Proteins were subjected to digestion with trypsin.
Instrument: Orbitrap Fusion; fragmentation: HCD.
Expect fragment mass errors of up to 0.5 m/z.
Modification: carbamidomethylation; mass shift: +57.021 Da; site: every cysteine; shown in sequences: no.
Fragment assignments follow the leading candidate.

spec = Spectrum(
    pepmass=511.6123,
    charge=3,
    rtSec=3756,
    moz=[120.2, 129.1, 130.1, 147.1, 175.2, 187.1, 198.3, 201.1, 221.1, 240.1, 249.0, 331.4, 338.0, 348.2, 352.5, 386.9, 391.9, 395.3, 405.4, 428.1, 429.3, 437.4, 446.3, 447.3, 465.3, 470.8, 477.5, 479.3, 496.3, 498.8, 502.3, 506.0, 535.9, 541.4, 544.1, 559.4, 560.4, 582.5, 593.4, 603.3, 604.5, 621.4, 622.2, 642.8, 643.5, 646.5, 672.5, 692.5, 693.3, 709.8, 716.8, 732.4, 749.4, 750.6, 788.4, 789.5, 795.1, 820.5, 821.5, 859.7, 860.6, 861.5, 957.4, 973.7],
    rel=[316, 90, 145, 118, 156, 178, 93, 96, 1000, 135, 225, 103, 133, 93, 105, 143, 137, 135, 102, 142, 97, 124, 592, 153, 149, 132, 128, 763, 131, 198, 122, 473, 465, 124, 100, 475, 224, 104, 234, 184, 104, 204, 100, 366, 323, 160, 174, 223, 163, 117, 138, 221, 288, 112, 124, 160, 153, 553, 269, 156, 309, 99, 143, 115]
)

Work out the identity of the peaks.
- 221.1: a2
- 479.3: y8++
- 820.5: y7
- 506.0: p-H2O+++
- 535.9: y9++
- 642.8: y11++
- 120.2: F immonium
- 749.4: y6
- 821.5: y7 isotope
- 593.4: y10++
- 249.0: b2
- 621.4: y5
- 175.2: y1
- 957.4: y8
- 338.0: y2
- 750.6: y6 isotope
- 622.2: y5 isotope
- 348.2: b3

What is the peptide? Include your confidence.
{"TFVDLHAQGLIYR": "99%"}

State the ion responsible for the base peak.
That peak, m/z 221.1, is a2: the first 2 residues (TF), charge 1+, minus CO.

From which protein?
Valine--tRNA ligase (valS, A0AAX3WGP4), residues 159 to 171.